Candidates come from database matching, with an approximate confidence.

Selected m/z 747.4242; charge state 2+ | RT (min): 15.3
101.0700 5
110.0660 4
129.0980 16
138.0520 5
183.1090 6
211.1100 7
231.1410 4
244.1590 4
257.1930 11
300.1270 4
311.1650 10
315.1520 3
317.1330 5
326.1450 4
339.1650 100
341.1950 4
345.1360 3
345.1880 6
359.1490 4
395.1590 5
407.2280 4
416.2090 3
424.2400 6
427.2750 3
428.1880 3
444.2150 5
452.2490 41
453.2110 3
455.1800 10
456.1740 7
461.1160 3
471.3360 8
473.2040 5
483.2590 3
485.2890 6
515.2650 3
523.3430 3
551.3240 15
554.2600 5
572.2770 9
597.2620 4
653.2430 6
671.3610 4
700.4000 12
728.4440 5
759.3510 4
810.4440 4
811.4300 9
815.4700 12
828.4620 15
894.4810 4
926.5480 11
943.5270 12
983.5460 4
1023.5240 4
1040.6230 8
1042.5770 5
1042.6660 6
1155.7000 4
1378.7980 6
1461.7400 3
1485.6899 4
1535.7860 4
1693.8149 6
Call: [-17.0265]-QVQLVQSGAEVKKP
Confidence: high
Other candidates: n/a
Modifications: cyclisation to pyroglutamate on the N-terminus
Bond coverage: 10 of 13
Neutral mass: 1492.834 Da
Stretches of unproven order: Q1-V2, G8-A9, V11-K12
Labelled peaks:
m/z 244.1590: y2
m/z 471.3360: y4
m/z 728.4440: y7
m/z 815.4700: y8
m/z 943.5270: y9
m/z 1042.5770: y10
m/z 1155.7000: y11
m/z 211.1100: b2
m/z 339.1650: b3
m/z 452.2490: b4
m/z 551.3240: b5
m/z 894.4810: b9
m/z 1023.5240: b10
m/z 1378.7980: b13
m/z 183.1090: a2
m/z 311.1650: a3
m/z 101.0700: imm Q

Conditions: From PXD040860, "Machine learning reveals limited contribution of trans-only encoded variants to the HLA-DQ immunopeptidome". Sample from Homo sapiens. A protease was not used on the sample before the peptides were measured. The spectra were recorded on TripleTOF 5600.